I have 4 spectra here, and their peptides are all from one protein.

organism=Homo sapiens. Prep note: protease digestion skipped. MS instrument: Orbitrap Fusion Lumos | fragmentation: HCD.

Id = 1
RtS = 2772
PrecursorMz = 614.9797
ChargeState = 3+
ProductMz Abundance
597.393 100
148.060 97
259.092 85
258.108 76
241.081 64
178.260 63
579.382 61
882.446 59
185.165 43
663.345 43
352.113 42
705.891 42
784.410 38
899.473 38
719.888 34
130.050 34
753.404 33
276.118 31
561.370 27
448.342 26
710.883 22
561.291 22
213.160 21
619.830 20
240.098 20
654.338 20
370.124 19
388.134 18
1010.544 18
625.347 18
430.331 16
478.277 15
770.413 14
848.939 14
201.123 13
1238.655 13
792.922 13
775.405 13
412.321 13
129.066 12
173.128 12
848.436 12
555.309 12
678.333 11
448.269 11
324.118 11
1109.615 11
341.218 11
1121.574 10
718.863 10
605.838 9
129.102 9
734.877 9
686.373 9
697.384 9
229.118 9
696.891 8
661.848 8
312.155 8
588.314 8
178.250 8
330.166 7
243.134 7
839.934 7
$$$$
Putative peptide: VIQHFQEKVESLEQE
Confidence in the match: 99%
Peak annotations: y1-H2O 130.050 | y1 148.060 | internal-SL-CO 173.128 | a2 185.165 | internal-SL 201.123 | b2 213.160 | internal-VE 229.118 | internal-LE 243.134 | y2-H2O 258.108 | y2-NH3 259.092 | y2 276.118 | internal-ESL-H2O 312.155 | internal-ESL 330.166 | b3 341.218 | y3-NH3 388.134 | b4 478.277 | b9(2+) 555.309 | b10(2+) 619.830 | b5 625.347 | b11-H2O(2+) 654.338 | b11(2+) 663.345 | b12-H2O(2+) 710.883 | b12(2+) 719.888 | b6 753.404 | b13-H2O(2+) 775.405 | b13(2+) 784.410 | b14(2+) 848.436 | b14(2+)+i 848.939 | b7 882.446 | b8 1010.544 | b9 1109.615 | b10 1238.655

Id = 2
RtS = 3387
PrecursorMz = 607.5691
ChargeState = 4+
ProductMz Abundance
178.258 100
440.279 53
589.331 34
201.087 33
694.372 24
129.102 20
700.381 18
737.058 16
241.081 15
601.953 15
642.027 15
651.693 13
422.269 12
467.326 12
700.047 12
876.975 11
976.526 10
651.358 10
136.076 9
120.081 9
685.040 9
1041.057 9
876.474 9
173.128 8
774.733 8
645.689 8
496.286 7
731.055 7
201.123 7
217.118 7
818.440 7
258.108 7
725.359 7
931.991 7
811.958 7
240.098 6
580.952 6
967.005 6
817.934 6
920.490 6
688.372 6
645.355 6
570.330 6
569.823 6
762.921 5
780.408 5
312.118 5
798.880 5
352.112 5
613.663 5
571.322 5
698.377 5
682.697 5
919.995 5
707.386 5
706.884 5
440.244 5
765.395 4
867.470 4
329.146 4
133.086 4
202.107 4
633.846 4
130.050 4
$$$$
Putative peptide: ADKKAVIQHFQEKVESLEQEA
Confidence in the match: 99%
Peak annotations: imm F 120.081 | y2-H2O 201.087 | y3-H2O 329.146 | b9(2+) 496.286 | b10(2+) 569.823 | b10(2+)+i 570.330 | b16(3+) 613.663 | b11(2+) 633.846 | b17(3+) 651.358 | b17(3+)+i 651.693 | b18(3+) 694.372 | b12(2+) 698.377 | b19(3+) 737.058 | b14(2+) 811.958 | b15-H2O(2+) 867.470 | b15(2+) 876.474 | b15(2+)+i 876.975 | b16(2+) 919.995 | b16(2+)+i 920.490 | b17(2+) 976.526 | b18(2+) 1041.057

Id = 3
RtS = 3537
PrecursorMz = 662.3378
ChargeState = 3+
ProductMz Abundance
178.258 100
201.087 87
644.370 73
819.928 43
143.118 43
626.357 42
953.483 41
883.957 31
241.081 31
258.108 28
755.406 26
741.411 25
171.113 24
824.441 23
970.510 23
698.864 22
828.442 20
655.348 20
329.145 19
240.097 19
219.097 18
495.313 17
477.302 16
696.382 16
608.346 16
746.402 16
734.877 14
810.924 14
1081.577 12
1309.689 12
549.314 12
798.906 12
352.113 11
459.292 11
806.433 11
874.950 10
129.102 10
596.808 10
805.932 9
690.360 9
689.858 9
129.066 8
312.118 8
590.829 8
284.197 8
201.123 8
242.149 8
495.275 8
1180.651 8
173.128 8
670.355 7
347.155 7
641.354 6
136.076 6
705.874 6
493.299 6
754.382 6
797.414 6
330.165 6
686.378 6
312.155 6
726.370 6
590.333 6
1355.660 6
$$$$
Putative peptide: AVIQHFQEKVESLEQEA
Confidence in the match: 99%
Peak annotations: a2 143.118 | b2 171.113 | internal-SL-CO 173.128 | y2-H2O 201.087 | internal-SL 201.123 | y2 219.097 | internal-QE-H2O 240.097 | internal-IQ 242.149 | internal-QE 258.108 | b3 284.197 | internal-ESL-H2O 312.155 | y3-H2O 329.145 | internal-ESL 330.165 | y3 347.155 | b5 549.314 | b10(2+) 590.829 | b11(2+) 655.348 | b12-H2O(2+) 689.858 | b12-H2O(2+)+i 690.360 | b6 696.382 | b12(2+) 698.864 | b13-H2O(2+) 746.402 | b13(2+) 755.406 | b7-H2O 806.433 | b14-H2O(2+) 810.924 | b14(2+) 819.928 | b7 824.441 | b15-H2O(2+) 874.950 | b15(2+) 883.957 | b8 953.483 | b9 1081.577 | b10 1180.651 | b11 1309.689

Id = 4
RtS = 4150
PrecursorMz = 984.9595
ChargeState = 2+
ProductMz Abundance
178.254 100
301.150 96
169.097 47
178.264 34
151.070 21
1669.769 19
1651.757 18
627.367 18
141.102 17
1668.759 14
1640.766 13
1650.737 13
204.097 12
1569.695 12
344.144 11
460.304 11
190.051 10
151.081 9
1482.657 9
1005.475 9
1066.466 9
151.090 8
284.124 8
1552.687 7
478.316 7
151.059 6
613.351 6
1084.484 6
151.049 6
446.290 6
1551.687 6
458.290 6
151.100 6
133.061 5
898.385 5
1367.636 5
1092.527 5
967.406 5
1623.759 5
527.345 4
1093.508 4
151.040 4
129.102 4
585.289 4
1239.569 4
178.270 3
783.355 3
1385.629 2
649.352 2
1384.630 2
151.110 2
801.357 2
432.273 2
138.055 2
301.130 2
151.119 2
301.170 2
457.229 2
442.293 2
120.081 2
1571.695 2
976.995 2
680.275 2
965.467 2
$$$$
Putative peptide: LDDLQPWHSFGADSVPAN
Confidence in the match: 99%
Peak annotations: imm F 120.081 | y1 133.061 | y2 204.097 | y3-NH3 284.124 | y3 301.150 | b3 344.144 | b4 457.229 | b5 585.289 | b8 1005.475 | b10 1239.569 | b12 1367.636 | y13 1384.630 | y13+i 1385.629 | b13 1482.657 | b14-H2O 1551.687 | b14-H2O+i 1552.687 | b14 1569.695 | a15 1640.766 | b15-H2O 1650.737 | b15 1668.759 | b15+i 1669.769

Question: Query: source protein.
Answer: Amyloid-beta precursor protein (APP, P05067).

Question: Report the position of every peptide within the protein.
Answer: ADKKAVIQHFQEKVESLEQEA (426-446), AVIQHFQEKVESLEQEA (430-446), VIQHFQEKVESLEQE (431-445), LDDLQPWHSFGADSVPAN (615-632).

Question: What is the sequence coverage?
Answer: Sequence coverage: 39/770 residues, 5%.